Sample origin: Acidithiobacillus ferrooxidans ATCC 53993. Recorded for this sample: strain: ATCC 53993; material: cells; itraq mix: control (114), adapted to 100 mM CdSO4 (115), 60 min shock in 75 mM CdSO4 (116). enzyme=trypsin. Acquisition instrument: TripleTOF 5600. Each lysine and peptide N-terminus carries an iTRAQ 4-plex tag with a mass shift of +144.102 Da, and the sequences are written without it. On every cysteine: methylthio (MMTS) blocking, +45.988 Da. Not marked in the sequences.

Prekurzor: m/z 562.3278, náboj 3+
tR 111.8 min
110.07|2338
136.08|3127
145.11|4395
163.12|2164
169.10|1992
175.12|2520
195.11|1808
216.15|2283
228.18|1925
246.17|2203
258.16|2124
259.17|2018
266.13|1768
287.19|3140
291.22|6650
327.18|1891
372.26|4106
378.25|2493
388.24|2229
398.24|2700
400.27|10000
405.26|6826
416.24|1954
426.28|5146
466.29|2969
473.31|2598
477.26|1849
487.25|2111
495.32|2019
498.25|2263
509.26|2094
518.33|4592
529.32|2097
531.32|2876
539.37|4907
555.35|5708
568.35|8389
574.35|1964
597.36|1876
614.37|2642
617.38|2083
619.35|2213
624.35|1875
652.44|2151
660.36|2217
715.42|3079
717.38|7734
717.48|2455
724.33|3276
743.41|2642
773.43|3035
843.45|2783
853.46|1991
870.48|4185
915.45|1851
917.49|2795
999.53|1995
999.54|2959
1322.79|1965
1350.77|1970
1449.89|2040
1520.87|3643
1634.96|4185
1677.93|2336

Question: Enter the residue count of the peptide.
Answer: It contains 16 residues.

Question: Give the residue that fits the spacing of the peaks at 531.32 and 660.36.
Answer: gap=129.04; residue=glutamate (E); residue mass=129.04

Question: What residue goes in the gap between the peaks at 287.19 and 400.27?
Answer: They sit 113.08 apart, and that matches leucine or isoleucine (L/I) (residue mass 113.08).

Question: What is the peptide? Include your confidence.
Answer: AALPAVTSLGETAALR [secure]

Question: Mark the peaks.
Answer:
* 175.12 = y1
* 531.32 = y5
* 660.36 = y6
* 717.38 = y7
* 917.49 = y9
* 216.15 = b1
* 287.19 = b2
* 400.27 = b3
* 568.35 = b5

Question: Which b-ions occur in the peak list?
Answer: b1, b2, b3 and b5.

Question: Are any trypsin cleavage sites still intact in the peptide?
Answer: No.

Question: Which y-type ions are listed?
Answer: y1, y5, y6, y7 and y9.

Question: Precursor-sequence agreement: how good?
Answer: The computed m/z is 562.3286; the error is therefore -1.5 ppm.